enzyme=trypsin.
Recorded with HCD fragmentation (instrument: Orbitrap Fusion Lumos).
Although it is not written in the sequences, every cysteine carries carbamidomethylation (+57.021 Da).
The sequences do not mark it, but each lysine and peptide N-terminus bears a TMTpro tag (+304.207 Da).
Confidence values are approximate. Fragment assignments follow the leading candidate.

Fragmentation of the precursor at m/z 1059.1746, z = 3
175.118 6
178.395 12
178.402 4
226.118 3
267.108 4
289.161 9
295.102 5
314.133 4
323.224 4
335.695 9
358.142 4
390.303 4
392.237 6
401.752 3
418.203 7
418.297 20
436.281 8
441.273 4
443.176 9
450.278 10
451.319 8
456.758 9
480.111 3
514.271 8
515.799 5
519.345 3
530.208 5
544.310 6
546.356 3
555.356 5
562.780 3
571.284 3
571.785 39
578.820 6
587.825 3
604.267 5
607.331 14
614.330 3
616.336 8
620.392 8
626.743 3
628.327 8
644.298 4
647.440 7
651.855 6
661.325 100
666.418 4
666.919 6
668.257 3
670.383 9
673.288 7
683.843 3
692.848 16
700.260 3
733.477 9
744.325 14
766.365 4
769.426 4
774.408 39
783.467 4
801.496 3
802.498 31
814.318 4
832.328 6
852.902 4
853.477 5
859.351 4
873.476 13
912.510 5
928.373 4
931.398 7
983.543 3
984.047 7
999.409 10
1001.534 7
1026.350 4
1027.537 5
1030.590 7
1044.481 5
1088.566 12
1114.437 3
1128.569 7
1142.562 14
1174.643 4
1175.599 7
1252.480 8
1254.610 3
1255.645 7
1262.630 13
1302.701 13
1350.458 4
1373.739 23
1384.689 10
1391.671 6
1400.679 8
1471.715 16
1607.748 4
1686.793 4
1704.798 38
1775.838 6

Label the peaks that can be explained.
175.12 [y1 +R]; 661.33 [y6]; 774.41 [y7 +L]; 873.48 [y8 +V]; 1001.53 [y9 +Q]; 1088.57 [y10 +S]; 1175.60 [y11 +S]; 1262.63 [y12 +S]; 1391.67 [y13 +E]; 1607.75 [y15 +SE]; 1704.80 [y16 +P]; 852.90 [y16++]; 1775.84 [y17 +A]; 418.30 [b1 +I]; 519.35 [b2 +T]; 620.39 [b3 +T]; 733.48 [b4 +L]; 1128.57 [b7 +S(+79.97)PM]; 1400.68 [b11]; 1471.72 [b12 +A]; 644.30 [y6-NH3]; 1686.79 [y16-H2O]; 802.50 [b5-H3PO4]; 1030.59 [b7-H3PO4]; 1174.64 [b9-H3PO4]; 1254.61 [b9-H2O]; 1302.70 [b11-H3PO4]; 1373.74 [b12-H3PO4]; 390.30 [a1]; 314.13 [internal PSE]; 443.18 [internal PSEE]; 530.21 [internal PSEES]

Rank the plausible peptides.
ITTLS(+79.97)PMGSGAAPSEESSSQVLPSSSQR [0.99]